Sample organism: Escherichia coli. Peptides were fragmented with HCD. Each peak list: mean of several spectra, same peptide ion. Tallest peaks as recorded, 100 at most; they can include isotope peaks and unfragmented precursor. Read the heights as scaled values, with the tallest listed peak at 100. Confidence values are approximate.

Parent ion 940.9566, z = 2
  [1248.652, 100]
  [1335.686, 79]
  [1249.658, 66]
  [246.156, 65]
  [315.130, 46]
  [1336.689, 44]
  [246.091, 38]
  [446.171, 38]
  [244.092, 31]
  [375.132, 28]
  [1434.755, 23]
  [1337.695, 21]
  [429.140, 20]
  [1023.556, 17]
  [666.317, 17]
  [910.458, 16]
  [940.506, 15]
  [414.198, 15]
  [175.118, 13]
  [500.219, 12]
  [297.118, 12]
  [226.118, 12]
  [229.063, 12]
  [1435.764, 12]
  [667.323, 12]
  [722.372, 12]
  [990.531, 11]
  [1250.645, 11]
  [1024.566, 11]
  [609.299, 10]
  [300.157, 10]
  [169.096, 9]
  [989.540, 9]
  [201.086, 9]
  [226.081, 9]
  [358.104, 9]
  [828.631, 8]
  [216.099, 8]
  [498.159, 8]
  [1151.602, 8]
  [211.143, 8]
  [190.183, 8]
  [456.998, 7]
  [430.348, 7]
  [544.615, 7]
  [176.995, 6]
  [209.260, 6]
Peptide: MN[Deamidated]EAVSPGALSTLFTDAR (prob. 99%)
Modifications: deamidation on N2 | Share of listed intensity explained: 56% | Bonds covered: 8 of 17 | Order not fixed by the main ion series: M1-A4, G8-L10, S11-L13, F14-D16
Peak identities:
y1: 175.118
y2: 246.156
y5: 609.299
y8: 910.458
y11: 1151.602
y12: 1248.652
y13: 1335.686
y14: 1434.755
b2-H2O: 229.063
b3-H2O: 358.104
b4-H2O: 429.140
internal-EA: 201.086
internal-PGA: 226.118
internal-EAV: 300.157
y12+i: 1249.658
y12+2i: 1250.645
y13+i: 1336.689
y13+2i: 1337.695
y14+i: 1435.764